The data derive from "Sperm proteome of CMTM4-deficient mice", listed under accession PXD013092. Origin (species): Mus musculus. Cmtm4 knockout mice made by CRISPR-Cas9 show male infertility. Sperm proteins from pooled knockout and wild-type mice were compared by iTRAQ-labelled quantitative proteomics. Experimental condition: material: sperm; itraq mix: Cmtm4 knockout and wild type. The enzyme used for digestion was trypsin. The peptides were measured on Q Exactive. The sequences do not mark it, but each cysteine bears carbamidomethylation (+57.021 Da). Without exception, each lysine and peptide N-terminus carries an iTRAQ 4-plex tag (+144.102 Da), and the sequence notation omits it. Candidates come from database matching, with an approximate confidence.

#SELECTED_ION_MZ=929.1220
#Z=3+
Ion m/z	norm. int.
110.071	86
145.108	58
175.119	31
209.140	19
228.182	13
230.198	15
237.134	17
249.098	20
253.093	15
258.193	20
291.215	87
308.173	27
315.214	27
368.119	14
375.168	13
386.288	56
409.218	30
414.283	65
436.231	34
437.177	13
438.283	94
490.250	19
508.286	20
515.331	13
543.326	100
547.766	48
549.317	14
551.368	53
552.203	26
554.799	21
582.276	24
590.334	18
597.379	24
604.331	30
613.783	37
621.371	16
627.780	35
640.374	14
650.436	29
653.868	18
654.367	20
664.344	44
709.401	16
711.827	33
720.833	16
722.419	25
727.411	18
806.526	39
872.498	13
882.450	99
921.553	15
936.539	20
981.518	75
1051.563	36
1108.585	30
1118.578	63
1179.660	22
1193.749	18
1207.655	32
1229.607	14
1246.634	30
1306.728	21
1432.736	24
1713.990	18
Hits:
- LGVEPSHDDCVSVQHVCTIVSFR (0.99)
Molecular formula: C116[13C]3H189N34[15N]O38S2; Calculated mass: 2784.3445 Da; Matched intensity: 60%; Protein: Hexokinase-1 (Hk1, P17710); Observed mass: 2784.344 Da; Order not shown by the fragments: H7-D8, S21-F22
Peak identities: 175.119 -> y1; 409.218 -> y3; 508.286 -> y4; 621.371 -> y5; 722.419 -> y6; 882.450 -> y7; 981.518 -> y8; 1118.578 -> y9; 1246.634 -> y10; 1432.736 -> y12; 258.193 -> b1; 315.214 -> b2; 414.283 -> b3; 543.326 -> b4; 640.374 -> b5; 727.411 -> b6; 490.250 -> b8++; 547.766 -> b9++; 627.780 -> b10++; 720.833 -> b12++; 1229.607 -> y10-NH3; 664.344 -> y11-H2O++; 709.401 -> b6-H2O; 711.827 -> b12-H2O++; 230.198 -> a1; 386.288 -> a3; 515.331 -> a4; 209.140 -> HV-CO internal; 237.134 -> HV internal; 253.093 -> HD internal; 368.119 -> HDD internal; 375.168 -> CTI internal; 437.177 -> PSHD internal; 552.203 -> PSHDD internal; 110.071 -> immonium H; 145.108 -> tag ion